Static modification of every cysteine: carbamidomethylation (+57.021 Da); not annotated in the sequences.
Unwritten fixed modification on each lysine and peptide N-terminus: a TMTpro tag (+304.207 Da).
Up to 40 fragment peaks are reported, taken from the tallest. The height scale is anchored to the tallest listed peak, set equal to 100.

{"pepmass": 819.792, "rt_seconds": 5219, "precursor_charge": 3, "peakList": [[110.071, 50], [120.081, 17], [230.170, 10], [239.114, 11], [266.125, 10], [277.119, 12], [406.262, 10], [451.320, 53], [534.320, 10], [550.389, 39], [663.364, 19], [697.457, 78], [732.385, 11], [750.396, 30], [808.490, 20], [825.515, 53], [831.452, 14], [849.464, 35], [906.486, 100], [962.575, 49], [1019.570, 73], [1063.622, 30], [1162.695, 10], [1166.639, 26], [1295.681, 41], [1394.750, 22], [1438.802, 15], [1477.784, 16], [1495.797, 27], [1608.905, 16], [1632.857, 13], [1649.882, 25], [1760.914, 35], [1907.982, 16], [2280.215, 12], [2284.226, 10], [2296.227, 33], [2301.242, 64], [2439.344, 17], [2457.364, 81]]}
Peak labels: {"imm. H": 110.071, "imm. F": 120.081, "internal TH": 239.114, "internal HQ": 266.125, "internal FE": 277.119, "b1": 406.262, "y1": 451.320, "b2": 534.320, "y2": 550.389, "b3": 663.364, "y3": 697.457, "b4-H2O": 732.385, "b4": 750.396, "y4-NH3": 808.490, "y4": 825.515, "b5-H2O": 831.452, "b5": 849.464, "b6": 906.486, "y5": 962.575, "b7": 1019.570, "y6": 1063.622, "y7": 1162.695, "b8": 1166.639, "b9": 1295.681, "b10": 1394.750, "y9": 1438.802, "b11-H2O": 1477.784, "b11": 1495.797, "y11": 1608.905, "b12": 1632.857, "b13": 1760.914, "b14": 1907.982, "prec": 2457.364}
Proposed peptide: TQESVGIFEVTHQFVK (confidence 99%)
Explained intensity: 86%; Cleavages seen: 15 of 15; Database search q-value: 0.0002; Measured neutral mass: 2456.354 Da

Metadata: Taxon: Rattus norvegicus. The sample: material: hippocampus; time: young adult (8 weeks old at start); tmt mix: ethanol gavage and water gavage rats; fraction: 6. The peptides result from digestion with trypsin. Data were collected on Q Exactive HF.